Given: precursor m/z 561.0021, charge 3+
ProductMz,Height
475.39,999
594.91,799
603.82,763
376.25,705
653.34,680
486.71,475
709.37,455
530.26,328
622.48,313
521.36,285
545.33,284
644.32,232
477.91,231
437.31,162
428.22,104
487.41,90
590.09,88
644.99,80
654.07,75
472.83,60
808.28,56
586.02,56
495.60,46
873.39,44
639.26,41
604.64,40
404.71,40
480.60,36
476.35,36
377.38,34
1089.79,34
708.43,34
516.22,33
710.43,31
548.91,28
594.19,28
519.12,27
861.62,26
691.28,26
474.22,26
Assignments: y1 = 376.25 | y2 = 475.39 | y3 = 622.48 | y4 = 709.37 | y5 = 808.28 | y5++ = 404.71 | b3 = 516.22 | b6 = 873.39 | b6++ = 437.31 | b7++ = 486.71 | b8++ = 530.26 | b9++ = 603.82 | b10++ = 653.34 | y4-H2O = 691.28 | b7-H2O++ = 477.91 | b8-H2O++ = 521.36 | b9-H2O++ = 594.91 | b10-H2O++ = 644.32 | b2-NH3 or b6-H2O++ = 428.22 | y1 iso1 = 377.38 | y2 iso1 = 476.35 | y4 iso1 = 710.43
Interpretation: SK[+229.1629]AEEVVSFVK[+229.1629], probability 0.99
Modified residues: a TMT 6/10/11-plex tag on K2 and a TMT 6/10/11-plex tag on K11; Formula: C71[13C]8H131N15[15N]2O22; Calculated mass: 1679.9864 Da; Precursor mass error: -1.1 ppm; Share of listed intensity explained: 86%; Backbone bonds with an ion: 6 of 10; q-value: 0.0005; Neutral mass: 1679.984 Da

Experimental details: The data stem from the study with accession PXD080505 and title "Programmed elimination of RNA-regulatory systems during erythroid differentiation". The study covers Homo sapiens and Mus musculus. For digestion, trypsin was used. Acquired with CID fragmentation. MS2 resolution: low (0.5 m/z tolerance).